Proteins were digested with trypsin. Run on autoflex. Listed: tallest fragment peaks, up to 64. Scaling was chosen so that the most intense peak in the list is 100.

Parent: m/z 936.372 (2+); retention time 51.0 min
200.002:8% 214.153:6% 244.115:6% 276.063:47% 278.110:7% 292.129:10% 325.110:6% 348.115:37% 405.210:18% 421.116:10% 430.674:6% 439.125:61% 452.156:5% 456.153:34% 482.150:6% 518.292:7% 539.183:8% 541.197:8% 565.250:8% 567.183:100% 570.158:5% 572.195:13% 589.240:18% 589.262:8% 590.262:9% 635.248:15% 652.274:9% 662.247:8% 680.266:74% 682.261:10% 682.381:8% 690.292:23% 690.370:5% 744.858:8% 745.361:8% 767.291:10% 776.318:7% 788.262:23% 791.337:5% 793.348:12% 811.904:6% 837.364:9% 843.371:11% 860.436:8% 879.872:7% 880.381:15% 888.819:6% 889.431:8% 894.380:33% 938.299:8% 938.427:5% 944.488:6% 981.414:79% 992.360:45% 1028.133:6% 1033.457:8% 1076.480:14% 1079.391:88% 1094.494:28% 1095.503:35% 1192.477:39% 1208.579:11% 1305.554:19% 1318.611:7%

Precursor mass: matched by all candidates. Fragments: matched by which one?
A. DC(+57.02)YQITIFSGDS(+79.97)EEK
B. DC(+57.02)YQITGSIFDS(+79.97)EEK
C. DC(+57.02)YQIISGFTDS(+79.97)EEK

Result: C, DC(+57.02)YQIISGFTDS(+79.97)EEK. Counting the matched b and y ions gives 7 for A, 7 for B and 12 for C.

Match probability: 99%
Assignments:
276.063 b2
292.129 int. YQ
405.210 int. YQI
421.116 b3-H2O
439.125 b3
452.156 int. C(+57.02)YQ
518.292 int. YQII
567.183 b4
572.195 y4
589.240 y5-H3PO4
652.274 a5
680.266 b5
690.292 y6-H3PO4
776.318 b6-NH3
788.262 y6
793.348 b6
837.364 y7-H3PO4
880.381 b7
894.380 y8-H3PO4
981.414 y9-H3PO4
992.360 y8
1079.391 y9
1094.494 y10-H3PO4
1095.503 y10-H3PO4 M+1
1192.477 y10
1305.554 y11